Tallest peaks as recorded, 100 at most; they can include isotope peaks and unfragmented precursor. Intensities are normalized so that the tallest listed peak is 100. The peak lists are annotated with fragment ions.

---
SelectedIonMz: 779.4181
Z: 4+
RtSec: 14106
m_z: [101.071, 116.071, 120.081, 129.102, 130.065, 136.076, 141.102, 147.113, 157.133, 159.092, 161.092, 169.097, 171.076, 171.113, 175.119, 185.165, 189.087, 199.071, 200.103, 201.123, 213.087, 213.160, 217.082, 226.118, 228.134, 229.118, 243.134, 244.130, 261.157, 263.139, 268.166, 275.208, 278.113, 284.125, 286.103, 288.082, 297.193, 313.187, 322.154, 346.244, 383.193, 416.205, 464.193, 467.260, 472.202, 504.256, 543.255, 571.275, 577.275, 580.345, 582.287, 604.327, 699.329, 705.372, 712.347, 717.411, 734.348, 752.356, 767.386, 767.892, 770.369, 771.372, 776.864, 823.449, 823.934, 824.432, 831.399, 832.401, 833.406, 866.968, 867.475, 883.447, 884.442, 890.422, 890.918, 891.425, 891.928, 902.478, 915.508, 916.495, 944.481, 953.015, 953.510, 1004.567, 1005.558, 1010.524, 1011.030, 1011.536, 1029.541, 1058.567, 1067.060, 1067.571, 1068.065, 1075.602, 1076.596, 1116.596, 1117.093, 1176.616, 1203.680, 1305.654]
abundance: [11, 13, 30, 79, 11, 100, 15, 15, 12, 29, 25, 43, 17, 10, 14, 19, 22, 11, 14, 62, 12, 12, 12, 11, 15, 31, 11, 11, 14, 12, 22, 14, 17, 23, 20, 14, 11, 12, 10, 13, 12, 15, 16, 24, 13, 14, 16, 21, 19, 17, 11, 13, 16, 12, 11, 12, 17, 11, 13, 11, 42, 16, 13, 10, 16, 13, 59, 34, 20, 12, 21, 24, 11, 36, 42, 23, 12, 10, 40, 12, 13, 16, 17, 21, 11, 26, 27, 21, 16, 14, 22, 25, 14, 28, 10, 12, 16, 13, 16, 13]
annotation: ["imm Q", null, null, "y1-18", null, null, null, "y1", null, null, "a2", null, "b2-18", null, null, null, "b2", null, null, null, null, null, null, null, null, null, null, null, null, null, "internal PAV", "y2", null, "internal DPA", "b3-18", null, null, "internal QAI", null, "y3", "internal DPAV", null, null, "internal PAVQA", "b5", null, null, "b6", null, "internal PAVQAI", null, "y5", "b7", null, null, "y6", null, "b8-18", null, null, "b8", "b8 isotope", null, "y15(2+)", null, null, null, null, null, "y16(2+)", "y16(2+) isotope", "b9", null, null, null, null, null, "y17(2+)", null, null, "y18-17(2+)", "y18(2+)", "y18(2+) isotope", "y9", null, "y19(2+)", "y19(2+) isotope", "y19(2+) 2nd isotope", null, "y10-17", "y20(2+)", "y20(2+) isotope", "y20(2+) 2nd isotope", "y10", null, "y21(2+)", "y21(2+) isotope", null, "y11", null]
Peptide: TSDPAVQAIVLDTASDVLDKASSLIEEAKK 0.99
Molecular formula: C134H228N34O50; Precursor mass error: +2.9 ppm; Explained intensity: 42%; Cleavages seen: 20 of 29; Protein's organism: Homo sapiens; Measured neutral mass: 3113.643 Da; Residues whose order the peaks leave open: T1-S2, D3-A5, D16-D19, S22-L24

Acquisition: Sample organism: Homo sapiens. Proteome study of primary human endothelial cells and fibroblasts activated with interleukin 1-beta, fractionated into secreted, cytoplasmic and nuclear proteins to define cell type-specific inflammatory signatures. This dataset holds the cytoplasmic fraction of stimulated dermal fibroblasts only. Conditions of this sample: material: primary fibroblasts; treatment: interleukin 1-beta; extract: cytoplasmic fraction; method: Q Exactive, data-dependent, label-free. For these spectra the fragmentation method was HCD.